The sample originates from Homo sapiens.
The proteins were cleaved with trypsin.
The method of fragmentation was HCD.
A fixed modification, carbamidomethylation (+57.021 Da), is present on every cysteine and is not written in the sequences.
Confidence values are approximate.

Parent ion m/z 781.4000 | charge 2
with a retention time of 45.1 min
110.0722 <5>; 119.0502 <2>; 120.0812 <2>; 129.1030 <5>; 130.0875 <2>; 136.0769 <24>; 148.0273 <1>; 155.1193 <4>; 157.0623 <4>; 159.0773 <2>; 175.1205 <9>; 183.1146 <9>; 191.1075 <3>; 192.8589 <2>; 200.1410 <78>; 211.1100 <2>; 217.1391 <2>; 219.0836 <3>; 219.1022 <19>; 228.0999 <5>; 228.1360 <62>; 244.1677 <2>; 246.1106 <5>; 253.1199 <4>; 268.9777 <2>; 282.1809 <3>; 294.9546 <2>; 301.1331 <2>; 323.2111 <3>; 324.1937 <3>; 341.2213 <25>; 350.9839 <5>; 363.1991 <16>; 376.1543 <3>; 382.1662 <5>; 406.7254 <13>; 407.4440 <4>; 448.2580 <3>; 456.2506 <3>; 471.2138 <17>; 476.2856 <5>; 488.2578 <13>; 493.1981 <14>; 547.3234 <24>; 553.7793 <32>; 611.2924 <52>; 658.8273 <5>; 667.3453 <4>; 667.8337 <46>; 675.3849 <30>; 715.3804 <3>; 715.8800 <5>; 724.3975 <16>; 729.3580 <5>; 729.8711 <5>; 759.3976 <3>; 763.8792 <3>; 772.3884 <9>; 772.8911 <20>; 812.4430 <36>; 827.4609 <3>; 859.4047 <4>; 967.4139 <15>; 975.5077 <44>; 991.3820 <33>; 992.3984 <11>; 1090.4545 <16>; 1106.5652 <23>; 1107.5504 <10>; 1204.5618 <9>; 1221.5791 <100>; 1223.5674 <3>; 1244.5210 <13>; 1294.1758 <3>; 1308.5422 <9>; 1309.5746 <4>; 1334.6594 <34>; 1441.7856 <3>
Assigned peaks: 110.0722 immonium H | 136.0769 immonium Y | 175.1205 y1 | 200.1410 a2 | 211.1100 b2-NH3 | 228.1360 b2 | 301.1331 YH internal | 323.2111 b3-H2O | 324.1937 b3-NH3 | 341.2213 b3 | 363.1991 y3 | 406.7254 y7++ | 456.2506 b4 | 476.2856 y4 | 488.2578 y8++ | 547.3234 y5 | 553.7793 y9++ | 611.2924 y10++ | 658.8273 y11-H2O++ | 667.8337 y11++ | 675.3849 y6 | 772.3884 parent-H2O++ | 772.8911 parent-NH3++ | 812.4430 y7 | 975.5077 y8 | 1221.5791 y10 | 1334.6594 y11
Proposed sequence: NLLN[Deamidated]MYHQALSTR
Match confidence: confident
Modified residues: deamidation on N4 | Molecular formula: C67H108N20O21S | Precursor mass error: +8.7 ppm | Bond coverage: 10 of 12 | Source protein: Exocyst complex component 3 (EXOC3, O60645) | Protein's organism: Homo sapiens | Precursor neutral mass: 1560.785 Da | Residues the ladder does not order: N1-L2, S11-T12